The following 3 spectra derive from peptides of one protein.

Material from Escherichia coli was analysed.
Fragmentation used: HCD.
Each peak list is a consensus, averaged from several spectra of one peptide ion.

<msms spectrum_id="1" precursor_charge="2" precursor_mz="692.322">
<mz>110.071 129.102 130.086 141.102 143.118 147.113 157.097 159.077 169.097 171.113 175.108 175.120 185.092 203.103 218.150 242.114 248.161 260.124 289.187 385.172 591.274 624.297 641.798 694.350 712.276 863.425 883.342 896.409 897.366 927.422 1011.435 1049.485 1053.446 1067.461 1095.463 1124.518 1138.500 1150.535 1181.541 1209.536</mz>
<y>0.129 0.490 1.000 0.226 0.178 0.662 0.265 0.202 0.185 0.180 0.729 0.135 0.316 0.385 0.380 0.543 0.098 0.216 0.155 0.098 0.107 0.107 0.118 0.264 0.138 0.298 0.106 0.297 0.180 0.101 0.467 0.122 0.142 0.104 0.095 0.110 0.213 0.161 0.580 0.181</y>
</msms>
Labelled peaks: y1-18 = 129.10, y1-17 = 130.09, internal-GL-28 = 143.12, y1 = 147.11, internal-TG = 159.08, internal-GL = 171.11, a2 = 175.11, b2-18 = 185.09, b2 = 203.10, y2 = 218.15, b3-18 = 242.11, b3 = 260.12, y3 = 289.19, y12^2 = 591.27, y13^2 = 641.80, b7 = 712.28, y9 = 896.41, y10 = 1011.44, a11 = 1067.46, b11 = 1095.46, y11 = 1124.52, y12 = 1181.54
Peptide call: TTGLDSDQGPTAAK with a sodium ion in place of a proton (+21.982 Da); the site is not settled [very high]

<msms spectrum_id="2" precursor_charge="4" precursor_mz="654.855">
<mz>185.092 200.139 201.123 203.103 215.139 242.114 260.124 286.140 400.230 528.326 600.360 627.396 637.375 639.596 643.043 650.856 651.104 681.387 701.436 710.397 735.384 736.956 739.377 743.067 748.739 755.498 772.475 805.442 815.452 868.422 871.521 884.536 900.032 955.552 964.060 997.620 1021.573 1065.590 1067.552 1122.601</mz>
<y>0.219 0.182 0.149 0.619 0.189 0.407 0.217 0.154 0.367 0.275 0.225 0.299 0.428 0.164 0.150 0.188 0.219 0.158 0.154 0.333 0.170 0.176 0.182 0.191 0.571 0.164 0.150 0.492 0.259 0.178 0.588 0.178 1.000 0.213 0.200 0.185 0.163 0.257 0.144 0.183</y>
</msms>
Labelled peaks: b2-18 = 185.09, internal-AK = 200.14, b2 = 203.10, b3-18 = 242.11, b3 = 260.12, internal-GLD = 286.14, y3 = 400.23, y4 = 528.33, y16^3 = 600.36, y5 = 627.40, y17^3 = 643.04, y18^3 = 681.39, y11^2 = 701.44, y19^3 = 710.40, y12^2 = 736.96, y20^3 = 748.74, y6 = 755.50, y13^2 = 772.48, y22^3 = 805.44, y15^2 = 871.52, y7 = 884.54, y16^2 = 900.03, y17-17^2 = 955.55, y17^2 = 964.06, y8 = 997.62, y18^2 = 1021.57, y20^2 = 1122.60
Peptide call: TTGLDSDQGPTAAKYILEKVKPQR [very high]

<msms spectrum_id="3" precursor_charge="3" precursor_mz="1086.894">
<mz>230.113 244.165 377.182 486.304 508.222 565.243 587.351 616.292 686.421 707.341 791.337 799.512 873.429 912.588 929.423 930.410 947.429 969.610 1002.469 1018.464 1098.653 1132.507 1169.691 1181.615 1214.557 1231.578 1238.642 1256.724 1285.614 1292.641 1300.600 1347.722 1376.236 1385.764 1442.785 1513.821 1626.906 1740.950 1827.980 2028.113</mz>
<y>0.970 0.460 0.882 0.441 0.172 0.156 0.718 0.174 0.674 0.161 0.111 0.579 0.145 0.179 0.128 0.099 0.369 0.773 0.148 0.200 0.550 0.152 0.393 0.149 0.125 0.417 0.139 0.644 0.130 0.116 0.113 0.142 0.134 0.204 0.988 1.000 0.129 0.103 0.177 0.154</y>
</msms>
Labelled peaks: b2 = 230.11, b3 = 377.18, y4 = 486.30, b4 = 508.22, b5 = 565.24, y5 = 587.35, y6 = 686.42, b7 = 791.34, y8 = 912.59, b9-18 = 929.42, b9-17 = 930.41, b9 = 947.43, y9 = 969.61, b10 = 1018.46, y10 = 1098.65, b11 = 1132.51, y11 = 1169.69, b12-17 = 1214.56, b12 = 1231.58, y12 = 1256.72, b13-18 = 1300.60, y27^2 = 1347.72, y28^2 = 1376.24, y13 = 1385.76, y14 = 1442.79, y15 = 1513.82, y16 = 1626.91, y17 = 1740.95, y18 = 1827.98, y20 = 2028.11
Peptide call: TQFMGPEGVANVSLSNIAGESAEGLLVTKPKN [very high]

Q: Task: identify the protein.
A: Leu/Ile/Val-binding protein (livJ, P0AD96).

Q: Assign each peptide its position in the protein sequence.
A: TTGLDSDQGPTAAK (140-153), TTGLDSDQGPTAAKYILEKVKPQR (140-163), TQFMGPEGVANVSLSNIAGESAEGLLVTKPKN (243-274).

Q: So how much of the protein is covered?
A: 56/367 residues (15%).